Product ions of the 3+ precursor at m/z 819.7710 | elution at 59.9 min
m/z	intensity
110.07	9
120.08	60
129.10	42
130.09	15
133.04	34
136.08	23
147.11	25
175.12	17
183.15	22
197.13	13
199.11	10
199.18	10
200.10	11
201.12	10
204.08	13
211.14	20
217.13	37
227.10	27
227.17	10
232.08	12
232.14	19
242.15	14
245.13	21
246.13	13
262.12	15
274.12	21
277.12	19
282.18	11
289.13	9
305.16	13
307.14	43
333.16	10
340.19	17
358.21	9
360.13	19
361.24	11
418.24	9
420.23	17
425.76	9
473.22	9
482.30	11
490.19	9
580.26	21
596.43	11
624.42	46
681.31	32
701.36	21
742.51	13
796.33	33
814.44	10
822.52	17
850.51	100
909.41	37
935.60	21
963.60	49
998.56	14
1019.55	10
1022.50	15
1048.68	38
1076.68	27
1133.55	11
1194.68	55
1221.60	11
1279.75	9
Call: LRLGLAPELLC[Carbamidomethyl]AQLLDTC[Carbamidomethyl]LC[Carbamidomethyl]K (confidence 0.99)
Modifications: carbamidomethylation on C11, carbamidomethylation on C18 and carbamidomethylation on C20; Formula: C106H185N29O31S3; Theoretical neutral mass: 2456.2953 Da; Precursor error: -1.7 ppm; Residues whose order the peaks leave open: L1-A6, A12-Q13
Matched peaks: 129.10 is y(1)-H2O; 130.09 is y(1)-NH3; 133.04 is imm(C(cam)); 147.11 is y(1); 242.15 is int(GLA); 282.18 is int(LAP); 289.13 is y(2)-H2O; 307.14 is y(2); 340.19 is int(PEL); 360.13 is int(C[Carbamidomethyl]AQ); 361.24 is b(7)(2+); 420.23 is y(3); 425.76 is b(8)(2+); 473.22 is int(LC[Carbamidomethyl]AQ); 482.30 is b(9)(2+); 490.19 is int(LDTC[Carbamidomethyl]); 580.26 is y(4); 624.42 is b(6); 681.31 is y(5); 796.33 is y(6); 822.52 is a(8); 850.51 is b(8); 909.41 is y(7); 935.60 is a(9); 963.60 is b(9); 1019.55 is b(18)(2+); 1022.50 is y(8); 1048.68 is a(10); 1076.68 is b(10); 1221.60 is y(10)

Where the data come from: Recorded for this sample: run type: standard. Peptides were fragmented with HCD. The peptides are synthetic standards.